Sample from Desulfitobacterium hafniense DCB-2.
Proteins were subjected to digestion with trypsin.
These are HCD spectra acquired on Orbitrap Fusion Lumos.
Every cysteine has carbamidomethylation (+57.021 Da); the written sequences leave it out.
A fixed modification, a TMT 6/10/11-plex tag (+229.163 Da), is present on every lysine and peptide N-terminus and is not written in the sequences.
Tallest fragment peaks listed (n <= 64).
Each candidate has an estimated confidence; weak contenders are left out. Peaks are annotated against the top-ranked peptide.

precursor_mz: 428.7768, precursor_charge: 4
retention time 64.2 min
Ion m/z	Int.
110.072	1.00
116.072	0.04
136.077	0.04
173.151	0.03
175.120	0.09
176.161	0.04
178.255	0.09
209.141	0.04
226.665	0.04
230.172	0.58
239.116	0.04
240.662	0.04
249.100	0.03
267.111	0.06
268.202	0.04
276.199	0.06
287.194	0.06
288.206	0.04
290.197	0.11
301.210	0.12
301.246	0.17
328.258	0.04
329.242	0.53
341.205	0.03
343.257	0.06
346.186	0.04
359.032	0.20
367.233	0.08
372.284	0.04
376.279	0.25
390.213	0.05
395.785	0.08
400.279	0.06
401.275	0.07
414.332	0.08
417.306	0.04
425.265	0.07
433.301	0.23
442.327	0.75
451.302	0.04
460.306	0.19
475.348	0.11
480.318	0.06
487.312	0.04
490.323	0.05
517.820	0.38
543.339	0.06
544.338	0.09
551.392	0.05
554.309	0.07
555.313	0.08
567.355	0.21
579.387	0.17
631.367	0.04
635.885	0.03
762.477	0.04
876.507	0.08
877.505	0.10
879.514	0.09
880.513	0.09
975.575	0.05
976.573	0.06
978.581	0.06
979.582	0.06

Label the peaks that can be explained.
y1 (376.279) | y2 (433.301) | y3(2+) (395.785) | y4(2+) (460.306) | y5(2+) (517.820) | y6(2+) (567.355) | y7(2+) (635.885) | b1 (329.242) | b2 (442.327) | b3 (579.387) | b3(2+) (290.197) | y4-H2O(2+) (451.302) | a1 (301.246) | a2 (414.332) | a3 (551.392) | internal EK (487.312) | internal EKG (544.338) | immonium H (110.072) | whole tag (230.172)

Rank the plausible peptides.
VIHVDEKGK (confidence 0.99)

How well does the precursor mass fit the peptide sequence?
Computed m/z 428.7723, giving +10.5 ppm error.

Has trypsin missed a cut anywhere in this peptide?
Yes, 1: after K7.

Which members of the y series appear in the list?
y1, y2, y3, y4, y5, y6 and y7.